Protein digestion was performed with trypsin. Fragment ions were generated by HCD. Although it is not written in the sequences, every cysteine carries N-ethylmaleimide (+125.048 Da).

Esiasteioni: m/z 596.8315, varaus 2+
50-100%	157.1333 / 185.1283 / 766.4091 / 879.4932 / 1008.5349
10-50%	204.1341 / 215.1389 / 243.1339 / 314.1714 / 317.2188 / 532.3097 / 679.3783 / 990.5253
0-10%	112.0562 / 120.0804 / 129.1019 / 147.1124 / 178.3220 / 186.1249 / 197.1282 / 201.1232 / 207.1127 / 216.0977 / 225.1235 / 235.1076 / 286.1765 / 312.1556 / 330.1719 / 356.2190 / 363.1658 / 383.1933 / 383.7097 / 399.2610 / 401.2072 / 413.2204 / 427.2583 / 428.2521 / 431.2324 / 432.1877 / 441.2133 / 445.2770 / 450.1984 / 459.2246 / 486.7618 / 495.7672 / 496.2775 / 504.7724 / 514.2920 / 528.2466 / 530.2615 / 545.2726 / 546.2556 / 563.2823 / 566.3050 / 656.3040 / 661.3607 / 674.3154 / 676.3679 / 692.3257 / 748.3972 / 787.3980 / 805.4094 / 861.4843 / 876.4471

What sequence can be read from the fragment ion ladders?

Neutral precursor mass: 1191.648 Da, from m/z 596.8315 at charge 2+.

y series, read from the C-terminus, starting from water plus a proton (19.018):
y1 147.1124: +128.0946 = K
y2 204.1341: +57.0217 = G
y3 317.2188: +113.0847 = L/I
y4 445.2770: +128.0582 = Q
y5 532.3097: +87.0327 = S
y6 679.3783: +147.0686 = F
y7 766.4091: +87.0308 = S
y8 879.4932: +113.0841 = L/I
y9 1008.5349: +129.0417 = E
Difference between MH+ and the last y ion: 184.12 = possibly A + L/I

With a proton (1.007) as the starting point, the b ladder from the N-terminus reads:
b2 185.1283: +184.1210 = possibly A + L/I
b3 314.1714: +129.0431 = E
b4 427.2583: +113.0869 = L/I
b5 514.2920: +87.0337 = S
b6 661.3607: +147.0687 = F
b7 748.3972: +87.0365 = S
b8 876.4471: +128.0499 = Q
Difference between MH+ less water and the last b ion: 298.20 = a gap that this step does not resolve

Result: [184.1210 Da]ELSFSQLGK, incomplete where a mass is shown. I and L are not distinguished.

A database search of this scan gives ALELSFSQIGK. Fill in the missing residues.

Gap 184.1210 -> AL (184.121)
The peptide's calculated mass is 1191.650 Da.

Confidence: 99%
Explained peaks: 766.41 is y7; 157.13 is a2; 1008.53 is y9; 879.49 is y8; 185.13 is b2; 314.17 is b3; 679.38 is y6; 532.31 is y5; 204.13 is y2; 990.53 is y9-H2O; 317.22 is y3; 243.13 is internal LE; 215.14 is internal LE-CO; 427.26 is b4; 120.08 is imm. F; 445.28 is y4; 450.20 is internal SFSQ; 514.29 is b5; 748.40 is b7; 129.10 is y1-H2O; 861.48 is y8-H2O; 399.26 is a4; 207.11 is internal SF-CO; 383.71 is y7^2+; 147.11 is y1; 428.25 is y4-NH3; 235.11 is internal SF; 286.18 is a3; 216.10 is internal SQ; 363.17 is internal FSQ; 225.12 is internal LE-H2O; 496.28 is b5-H2O; 356.22 is internal LEL; 186.12 is y2-H2O; 661.36 is b6; 876.45 is b8; 504.77 is y9^2+; 495.77 is y9-H2O^2+; 201.12 is internal LS